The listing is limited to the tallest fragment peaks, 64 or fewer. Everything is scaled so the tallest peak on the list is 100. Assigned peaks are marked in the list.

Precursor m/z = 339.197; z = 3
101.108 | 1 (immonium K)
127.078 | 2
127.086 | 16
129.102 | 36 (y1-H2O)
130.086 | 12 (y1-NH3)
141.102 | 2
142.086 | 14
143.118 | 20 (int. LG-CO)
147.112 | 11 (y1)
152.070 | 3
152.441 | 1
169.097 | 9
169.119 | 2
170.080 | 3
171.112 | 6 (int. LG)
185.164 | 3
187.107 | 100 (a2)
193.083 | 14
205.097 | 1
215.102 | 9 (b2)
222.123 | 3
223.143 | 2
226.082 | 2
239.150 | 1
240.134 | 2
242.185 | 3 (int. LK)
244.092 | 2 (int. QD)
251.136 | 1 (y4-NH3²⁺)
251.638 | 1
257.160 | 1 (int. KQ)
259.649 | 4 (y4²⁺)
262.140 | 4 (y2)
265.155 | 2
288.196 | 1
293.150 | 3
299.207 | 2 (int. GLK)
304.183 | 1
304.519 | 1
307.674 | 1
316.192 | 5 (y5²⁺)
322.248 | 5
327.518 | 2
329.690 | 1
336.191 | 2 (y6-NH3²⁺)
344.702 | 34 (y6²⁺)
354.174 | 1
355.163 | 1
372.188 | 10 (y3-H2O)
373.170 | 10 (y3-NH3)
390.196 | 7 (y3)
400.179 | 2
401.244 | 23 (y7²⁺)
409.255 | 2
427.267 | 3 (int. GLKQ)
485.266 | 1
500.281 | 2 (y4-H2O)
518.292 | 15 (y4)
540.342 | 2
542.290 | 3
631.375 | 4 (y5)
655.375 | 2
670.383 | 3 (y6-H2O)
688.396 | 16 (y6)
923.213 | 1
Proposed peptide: DVLGLKQDK
Probability: 99%
Alternative assignments: none found
Formula: C44H78N12O15
Intensity explained: 75%
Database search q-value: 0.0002
Neutral mass: 1014.569 Da

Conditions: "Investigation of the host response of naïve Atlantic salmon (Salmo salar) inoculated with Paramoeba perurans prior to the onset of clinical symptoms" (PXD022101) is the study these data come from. Sampled organism(s): Salmo salar. Sample details: material: blood serum. Cleaved with trypsin. Precursors were fragmented using HCD; instrument: Q Exactive.